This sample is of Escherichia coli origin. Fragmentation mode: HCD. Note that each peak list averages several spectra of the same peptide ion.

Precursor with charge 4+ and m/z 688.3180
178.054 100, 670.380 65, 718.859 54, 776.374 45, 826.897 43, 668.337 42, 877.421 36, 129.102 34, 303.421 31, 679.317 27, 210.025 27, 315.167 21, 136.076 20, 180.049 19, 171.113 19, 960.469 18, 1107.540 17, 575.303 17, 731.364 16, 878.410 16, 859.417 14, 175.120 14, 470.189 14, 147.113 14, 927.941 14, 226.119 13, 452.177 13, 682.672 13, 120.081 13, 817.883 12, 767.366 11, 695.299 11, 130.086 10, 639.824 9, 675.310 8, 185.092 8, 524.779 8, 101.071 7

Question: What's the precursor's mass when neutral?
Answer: 2749.243 Da, the result of (m/z minus 1.00728) times 4.

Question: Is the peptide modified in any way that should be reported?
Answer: Yes: cyclisation to pyroglutamate on E1.

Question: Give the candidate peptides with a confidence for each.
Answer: {"E[Glu->pyro-Glu]KDDPQNSTTTDTGETPRIEGFSSR": "very strong"}

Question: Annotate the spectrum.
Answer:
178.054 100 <none>, 670.380 65 <none>, 718.859 54 <y13²⁺>, 776.374 45 <y14²⁺>, 826.897 43 <y15²⁺>, 668.337 42 <y12²⁺>, 877.421 36 <y16²⁺>, 129.102 34 <none>, 303.421 31 <none>, 679.317 27 <none>, 210.025 27 <none>, 315.167 21 <none>, 136.076 20 <none>, 180.049 19 <none>, 171.113 19 <none>, 960.469 18 <none>, 1107.540 17 <none>, 575.303 17 <y10²⁺>, 731.364 16 <none>, 878.410 16 <none>, 859.417 14 <none>, 175.120 14 <y1>, 470.189 14 <b4>, 147.113 14 <none>, 927.941 14 <y17²⁺>, 226.119 13 <internal PQ>, 452.177 13 <b4-H2O>, 682.672 13 <none>, 120.081 13 <immonium F>, 817.883 12 <none>, 767.366 11 <y14-H2O²⁺>, 695.299 11 <b6>, 130.086 10 <none>, 639.824 9 <y11²⁺>, 675.310 8 <none>, 185.092 8 <none>, 524.779 8 <y9²⁺>, 101.071 7 <immonium Q>

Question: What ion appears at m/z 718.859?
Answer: Peak m/z 718.859 -> y13²⁺: the last 13 residues (TGETPRIEGFSSR), charge 2+.

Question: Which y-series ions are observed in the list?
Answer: y1, y9, y10, y11, y12, y13, y14, y15, y16 and y17.

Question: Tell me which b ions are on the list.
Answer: b4 and b6.